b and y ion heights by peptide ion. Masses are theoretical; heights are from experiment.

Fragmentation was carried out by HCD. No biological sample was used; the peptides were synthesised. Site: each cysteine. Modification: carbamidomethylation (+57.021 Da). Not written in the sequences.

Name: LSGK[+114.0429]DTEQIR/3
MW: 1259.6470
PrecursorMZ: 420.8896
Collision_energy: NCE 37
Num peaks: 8
175.119 60 y1
201.123 9 b2
288.203 24 y2
416.262 75 y3
545.304 34 y4
646.352 55 y5
761.379 100 y6
1003.517 4 y7

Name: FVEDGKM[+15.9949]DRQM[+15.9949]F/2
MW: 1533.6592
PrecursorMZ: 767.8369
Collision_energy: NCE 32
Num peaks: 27
166.086 3 y1
247.144 100 b2
313.122 10 y2
376.187 18 b3
412.186 4 b7 2+
441.180 3 y3
491.214 19 b4
494.223 3 y7 2+
522.734 36 y8 2+
547.750 3 b9 2+
580.247 34 y9 2+
597.281 22 y4
611.780 9 b10 2+
644.768 51 y10 2+
676.330 6 b6
685.297 18 b11 2+
694.303 46 y11 2+
712.308 22 y5
823.365 3 b7
859.344 25 y6
938.392 6 b8
987.439 4 y7
1044.460 27 y8
1094.494 3 b9
1159.487 25 y9
1222.552 1 b10
1288.530 31 y10

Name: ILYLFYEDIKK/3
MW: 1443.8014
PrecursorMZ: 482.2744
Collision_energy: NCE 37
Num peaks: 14
147.113 31 y1
194.650 3 y3 2+
227.175 69 b2
275.208 87 y2
388.292 48 y3
390.239 36 b3
398.216 4 y6 2+
503.323 41 b4
528.292 2 y8 2+
632.361 52 y5
795.425 86 y6
942.497 100 b7
1055.577 31 y8
1218.641 4 y9

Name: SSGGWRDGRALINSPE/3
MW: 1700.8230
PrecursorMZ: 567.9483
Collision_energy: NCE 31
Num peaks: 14
148.060 6 y1
175.071 4 b2
245.113 86 y2
332.145 9 y3
480.226 1 b9 2+
572.286 5 b11 2+
628.828 12 b12 2+
672.356 3 y6
685.850 49 b13 2+
707.365 6 y12 2+
729.366 100 b14 2+
746.322 5 b7
764.387 6 y14 2+
807.903 1 y15 2+

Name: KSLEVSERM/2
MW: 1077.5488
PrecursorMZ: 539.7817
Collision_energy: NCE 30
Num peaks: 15
150.058 2 y1
216.134 11 b2
306.159 7 y2
329.218 5 b3
435.202 3 y3
458.261 5 b4
465.256 9 b8 2+
522.234 26 y4
557.329 6 b5
621.302 34 y5
644.361 1 b6
750.345 37 y6
773.404 2 b7
863.429 44 y7
950.461 100 y8

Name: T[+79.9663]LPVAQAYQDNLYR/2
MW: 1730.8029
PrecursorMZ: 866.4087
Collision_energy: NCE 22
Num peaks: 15
175.119 2 y1
338.182 4 y2
451.266 1 y3
562.264 1 b5
565.309 2 y4
680.336 4 y5
719.360 100 y12 2+
775.902 7 y13 2+
808.395 14 y6
971.458 12 y7
1042.495 14 y8
1170.554 11 y9
1241.591 10 y10
1340.659 3 y11
1437.712 5 y12